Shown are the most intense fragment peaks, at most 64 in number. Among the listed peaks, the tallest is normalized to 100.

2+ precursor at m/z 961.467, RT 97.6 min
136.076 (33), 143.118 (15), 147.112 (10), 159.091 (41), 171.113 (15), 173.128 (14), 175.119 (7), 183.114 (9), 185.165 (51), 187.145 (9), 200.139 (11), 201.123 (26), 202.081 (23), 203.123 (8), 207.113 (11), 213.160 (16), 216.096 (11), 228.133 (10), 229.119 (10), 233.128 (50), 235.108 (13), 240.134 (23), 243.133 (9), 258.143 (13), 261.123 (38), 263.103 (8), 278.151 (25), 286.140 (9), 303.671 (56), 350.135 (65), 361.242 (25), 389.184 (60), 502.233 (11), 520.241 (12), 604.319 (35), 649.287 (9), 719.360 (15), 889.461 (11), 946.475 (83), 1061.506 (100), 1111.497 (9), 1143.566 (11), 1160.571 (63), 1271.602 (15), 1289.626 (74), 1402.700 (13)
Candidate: GLSFDIEVDGGIDNETIK (0.90)
PTMs: none
Calculated monoisotopic mass: 1920.9317 Da
Protein: Ribulose-phosphate 3-epimerase (rpe, A0AAX1K1K1)
Order taken from the database: G1-L2, F4-D5, G11-I12, N14-E15, T16-I17
Peak annotations:
ion	m/z
y1	147.112
y3	361.242
y5	604.319
y6	719.360
y8	889.461
y9	946.475
y10	1061.506
y11	1160.571
y12	1289.626
y13	1402.700
b2	171.113
b3	258.143
b5	520.241
y11-NH3	1143.566
y12-H2O	1271.602
b3-H2O	240.134
b5-H2O	502.233
a2	143.118
internal-LS-CO	173.128
internal-LS-H2O	183.114
internal-LS	201.123
internal-SF-CO	207.113
internal-GGI	228.133
internal-DI	229.119
internal-SF	235.108
internal-IE	243.133
internal-FD	263.103
internal-GID	286.140
internal-SFD	350.135

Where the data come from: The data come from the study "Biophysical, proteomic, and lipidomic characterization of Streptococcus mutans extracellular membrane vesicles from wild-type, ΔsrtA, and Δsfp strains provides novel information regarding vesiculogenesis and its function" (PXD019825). The sample was obtained from Streptococcus mutans serotype C. Experimental condition: material: cytoplasmic membrane; medium: Terleckyj defined medium; genotype: wild type. Protein digestion was performed with trypsin. The instrument in this experiment was Q Exactive HF.